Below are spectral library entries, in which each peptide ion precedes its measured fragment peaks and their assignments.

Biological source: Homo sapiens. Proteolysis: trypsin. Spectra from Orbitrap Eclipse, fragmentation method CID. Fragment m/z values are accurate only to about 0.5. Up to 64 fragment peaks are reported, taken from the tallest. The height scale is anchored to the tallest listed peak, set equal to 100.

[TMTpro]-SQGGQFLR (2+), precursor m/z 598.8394
230.1 6
271.2 4 y(2)-NH3
317.6 3
381.6 4
392.2 10 b(1)
404.3 5
418.3 8 y(3)-NH3
446.5 4
451.3 4
455.3 16
502.2 3 b(2)-H2O
508.3 7
520.3 10 b(2)
532.0 10
550.4 5
566.5 23
567.5 7
574.9 15
576.6 6
577.5 18
580.9 8
582.4 6
590.1 29 p-H2O²⁺
590.9 4
620.4 3 y(5)
634.3 6 b(4)
677.4 11 y(6)
746.4 4
761.5 9
762.4 38 b(5)
763.3 7 b(5) 13C
788.4 4 y(7)-NH3
792.4 6
805.4 14 y(7)
806.6 4 y(7) 13C
892.5 10 b(6)-NH3
893.5 4 b(6)-NH3 13C
909.5 28 b(6)
910.5 7 b(6) 13C
964.5 6
965.5 4
967.5 22
968.5 5
994.6 4
1018.5 4
1019.5 4
1021.5 4
1022.6 37 b(7)
1023.7 11 b(7) 13C
1024.5 6
1035.5 44
1036.6 71
1037.6 48
1038.6 45
1039.5 81
1040.5 71
1041.5 100
1042.5 92
1043.6 17
1066.5 5
1067.6 5
1068.5 4
1069.5 6
1070.5 4
Est. probability: 0.99

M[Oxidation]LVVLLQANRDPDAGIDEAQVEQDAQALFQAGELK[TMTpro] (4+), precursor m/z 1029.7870
451.4 66 y(1)
452.4 14 y(1) 13C
521.1 14
564.4 43 y(2)
565.4 13 y(2) 13C
693.4 20 y(3)
750.5 57 y(4)
751.6 18 y(4) 13C
805.8 11 b(15)²⁺
821.5 18 y(5)
822.5 12 y(5) 13C
862.2 33 b(16)²⁺ or y(13)²⁺
917.5 10
921.7 10
924.1 13
927.0 11
964.2 12
970.3 30
977.8 20
984.7 13
985.8 9
986.6 11
989.6 9
994.8 16
997.7 13
998.5 11
1009.8 11
1083.8 23 b(20)²⁺
1095.6 10
1096.7 10 y(7)
1102.5 13
1117.1 20
1123.4 100
1124.5 9
1133.3 58 b(21)²⁺
1134.3 25
1136.3 9
1142.1 13
1142.9 19
1185.3 60
1186.0 19
1189.5 12
1197.9 30 y(19)²⁺ or b(22)²⁺
1198.8 23
1217.4 16
1222.9 65
1223.6 29
1224.6 13
1261.9 9 b(23)²⁺
1269.6 10 b(11)
1284.8 12
1329.8 12
1354.9 11 b(25)²⁺
1365.0 10
1419.3 30
1454.6 19 b(27)²⁺
1455.2 20
1502.3 10
1511.1 39 b(28)²⁺
1512.0 43
1584.7 30 b(29)²⁺
1585.5 16
1648.7 15 b(30)²⁺
1649.6 14
Est. probability: 0.95